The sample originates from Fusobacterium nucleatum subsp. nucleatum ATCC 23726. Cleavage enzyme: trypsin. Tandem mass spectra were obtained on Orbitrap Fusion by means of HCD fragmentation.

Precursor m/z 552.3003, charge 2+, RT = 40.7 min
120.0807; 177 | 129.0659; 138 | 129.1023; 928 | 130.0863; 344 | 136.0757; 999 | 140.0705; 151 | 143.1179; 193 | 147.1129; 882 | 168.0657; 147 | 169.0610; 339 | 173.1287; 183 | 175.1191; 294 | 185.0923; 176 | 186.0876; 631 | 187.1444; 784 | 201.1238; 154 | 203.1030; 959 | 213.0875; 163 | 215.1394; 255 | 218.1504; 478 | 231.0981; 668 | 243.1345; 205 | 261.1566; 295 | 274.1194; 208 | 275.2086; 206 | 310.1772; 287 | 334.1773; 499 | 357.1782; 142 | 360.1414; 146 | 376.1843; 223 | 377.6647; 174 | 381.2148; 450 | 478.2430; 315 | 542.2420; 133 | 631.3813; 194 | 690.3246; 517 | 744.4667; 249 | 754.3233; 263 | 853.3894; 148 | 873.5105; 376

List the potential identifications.
TEELENLKK
Confidence in the match: very strong

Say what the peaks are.
mz,ion
203.1030,a2+
129.1023,y1-H2O+
147.1129,y1+
231.0981,b2+
873.5105,y7+
130.0863,y1-NH3+
744.4667,y6+
275.2086,y2+
631.3813,y5+
213.0875,b2-H2O+
360.1414,b3+
357.1782,int. LEN

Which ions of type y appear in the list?
y1, y2, y5, y6 and y7.

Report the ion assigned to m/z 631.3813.
Peak at m/z 631.3813, assigned y5+: the last 5 residues (ENLKK), charge 1+.

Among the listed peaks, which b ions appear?
b2 and b3.

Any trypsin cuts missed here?
Missed sites: 1, after K8.